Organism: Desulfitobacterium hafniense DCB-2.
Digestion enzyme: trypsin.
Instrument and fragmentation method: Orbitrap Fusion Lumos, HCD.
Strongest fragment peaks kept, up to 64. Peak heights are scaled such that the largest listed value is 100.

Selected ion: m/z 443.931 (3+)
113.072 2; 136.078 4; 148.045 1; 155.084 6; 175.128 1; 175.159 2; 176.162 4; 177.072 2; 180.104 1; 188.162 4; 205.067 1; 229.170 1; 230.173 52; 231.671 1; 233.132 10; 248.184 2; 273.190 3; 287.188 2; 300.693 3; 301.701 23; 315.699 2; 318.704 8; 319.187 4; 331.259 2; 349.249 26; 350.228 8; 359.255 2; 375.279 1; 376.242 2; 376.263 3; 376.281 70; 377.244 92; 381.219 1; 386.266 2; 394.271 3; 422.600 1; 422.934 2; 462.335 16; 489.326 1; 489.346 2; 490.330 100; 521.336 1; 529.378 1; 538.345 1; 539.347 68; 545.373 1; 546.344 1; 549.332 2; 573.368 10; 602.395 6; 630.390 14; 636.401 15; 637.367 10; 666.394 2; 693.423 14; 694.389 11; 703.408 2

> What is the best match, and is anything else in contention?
{"[TMT6plex]-FLM[Oxidation]GPYK[TMT6plex]": 0.99}

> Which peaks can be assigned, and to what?
m/z 136.078: Y immonium
m/z 155.084: int. GP
m/z 177.072: int. M[Oxidation]G-CO
m/z 205.067: int. M[Oxidation]G
m/z 230.173: whole tag
m/z 318.704: y3++
m/z 349.249: a1+
m/z 359.255: y1-NH3+
m/z 376.281: y1+
m/z 377.244: b1+
m/z 422.600: parent-CH4SO+++
m/z 422.934: parent-CH4SO+++ M+1
m/z 462.335: a2+
m/z 490.330: b2+
m/z 521.336: y2-H2O+
m/z 539.347: y2+
m/z 573.368: b3-CH4SO+
m/z 630.390: b4-CH4SO+
m/z 636.401: y3+
m/z 637.367: b3+
m/z 666.394: a4+
m/z 693.423: y4+
m/z 694.389: b4+